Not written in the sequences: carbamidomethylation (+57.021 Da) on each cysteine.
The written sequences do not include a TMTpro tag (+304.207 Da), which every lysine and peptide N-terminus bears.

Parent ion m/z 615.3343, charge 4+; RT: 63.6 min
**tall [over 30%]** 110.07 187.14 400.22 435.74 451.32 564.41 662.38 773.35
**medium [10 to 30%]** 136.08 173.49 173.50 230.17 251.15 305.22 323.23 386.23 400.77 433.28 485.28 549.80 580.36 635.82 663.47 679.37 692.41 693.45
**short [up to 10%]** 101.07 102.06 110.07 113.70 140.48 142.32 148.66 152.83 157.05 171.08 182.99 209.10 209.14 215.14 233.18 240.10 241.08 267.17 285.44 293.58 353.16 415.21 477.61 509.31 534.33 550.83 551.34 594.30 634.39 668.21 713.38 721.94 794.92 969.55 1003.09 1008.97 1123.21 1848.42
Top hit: QTQHAVEGDCDIHVLK
Certainty: fairly confident
Chemical formula: C93[13C]14H174N26[15N]4O33S
Calculated monoisotopic mass: 2457.2931 Da
Matched intensity: 58%
Bonds covered: 13 of 15
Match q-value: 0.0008
From protein: Alpha-2-HS-glycoprotein (AHSG, P12763)
Position in protein: 105-120
Protein's organism: Bos taurus
Neutral mass: 2457.308 Da
Termini: one end was not made by the enzyme
Fragment assignments:
101.07 → imm. Q
102.06 → imm. E
110.07 → imm. H
209.10 → internal-HA
251.15 → internal-IH
305.22 → y5(3+)
400.22 → b4(2+)
400.77 → y4(2+)
433.28 → b1
435.74 → b5(2+)
451.32 → y1
485.28 → b6(2+)
534.33 → b2
549.80 → b7(2+)
564.41 → y2
634.39 → a3
635.82 → b9(2+)
662.38 → b3
663.47 → y3
773.35 → b11(2+)
794.92 → y11(2+)
969.55 → b6

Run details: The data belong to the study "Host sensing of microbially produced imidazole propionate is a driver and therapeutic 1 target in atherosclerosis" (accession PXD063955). Species: Mus musculus. Protease: trypsin. Note that the data were acquired on Orbitrap Fusion with HCD fragmentation.